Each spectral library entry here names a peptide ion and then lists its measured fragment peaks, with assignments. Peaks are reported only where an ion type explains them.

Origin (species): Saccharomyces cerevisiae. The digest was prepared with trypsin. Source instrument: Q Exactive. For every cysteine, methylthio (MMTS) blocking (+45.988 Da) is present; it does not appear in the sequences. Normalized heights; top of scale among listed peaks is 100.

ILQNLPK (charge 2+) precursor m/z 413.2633
70.0659 ... 4 [P immonium]
84.0449 ... 2 [Q-NH3 immonium]
84.0814 ... 10 [K-NH3 immonium]
86.0970 ... 100 [L/I immonium]
101.0716 ... 2 [Q immonium]
129.1024 ... 10 [y1-H2O]
130.0863 ... 4 [y1-NH3]
147.1129 ... 7 [y1]
199.1805 ... 41 [a2]
226.1552 ... 2 [y2-H2O]
227.1752 ... 9 [b2]
242.1500 ... 2 [internal LQ]
243.1087 ... 3 [internal QN]
244.1654 ... 9 [y2]
356.1942 ... 6 [internal LQN]
469.2797 ... 1 [b4]
471.2950 ... 2 [y4]
582.3249 ... 4 [y5-NH3]
599.3502 ... 7 [y5]
712.4329 ... 6 [y6]
ID confidence: 99%